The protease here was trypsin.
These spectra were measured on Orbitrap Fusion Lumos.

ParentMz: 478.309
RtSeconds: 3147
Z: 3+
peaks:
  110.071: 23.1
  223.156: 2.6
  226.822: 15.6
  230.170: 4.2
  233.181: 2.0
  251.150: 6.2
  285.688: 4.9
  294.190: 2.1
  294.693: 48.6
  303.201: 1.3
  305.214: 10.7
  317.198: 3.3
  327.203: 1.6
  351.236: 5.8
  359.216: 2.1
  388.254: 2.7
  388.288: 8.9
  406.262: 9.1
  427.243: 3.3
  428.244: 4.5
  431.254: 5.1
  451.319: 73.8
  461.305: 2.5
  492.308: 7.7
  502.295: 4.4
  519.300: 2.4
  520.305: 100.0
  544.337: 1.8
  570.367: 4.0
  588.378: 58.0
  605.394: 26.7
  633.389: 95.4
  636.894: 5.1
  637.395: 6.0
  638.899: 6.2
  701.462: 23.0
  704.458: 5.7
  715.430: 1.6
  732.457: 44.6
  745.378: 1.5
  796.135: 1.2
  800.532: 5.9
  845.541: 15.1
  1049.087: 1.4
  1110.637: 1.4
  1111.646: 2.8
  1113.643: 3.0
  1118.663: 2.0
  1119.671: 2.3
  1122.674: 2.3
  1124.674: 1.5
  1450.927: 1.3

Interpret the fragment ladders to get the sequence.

Since the precursor at m/z 478.309 has charge 3+, its neutral mass is 1431.905 Da.

Starting from water plus a proton (19.018), the y series reads from the C-terminus:
y1 451.319: +432.301 = K(+304.21)
y2 588.378: +137.059 = H
y3 701.462: +113.084 = L/I
y4 800.532: +99.070 = V
From the last y ion to the whole peptide (MH+): 632.38 = a gap (residues unknown)

b-ion ladder, read starting at the N-terminus, from a single proton (1.007):
b1 406.262: +405.255 = T with the terminal +304.21
b2 520.305: +114.043 = N
b3 633.389: +113.084 = L/I
b4 732.457: +99.068 = V
b5 845.541: +113.084 = L/I
Beyond the last b ion, up to the whole peptide (MH+, less water): 569.36 = possibly H + K(+304.21)

Assigned peptide [TMTpro]-TNIVLHK[TMTpro], theoretical mass 1431.906 Da. Telling L from I takes more than these masses.

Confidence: 99%
Fragment annotation:
- immonium H, 110.07
- internal LH-CO, 223.16
- internal LH, 251.15
- y2++, 294.69
- tag ion, 305.21
- internal NIV, 327.20
- y3++, 351.24
- b1, 406.26
- y1, 451.32
- a2, 492.31
- b2-H2O, 502.30
- b2, 520.31
- y2-H2O, 570.37
- y2, 588.38
- a3, 605.39
- b3, 633.39
- y3, 701.46
- a4, 704.46
- b4-NH3, 715.43
- b4, 732.46
- y4, 800.53
- b5, 845.54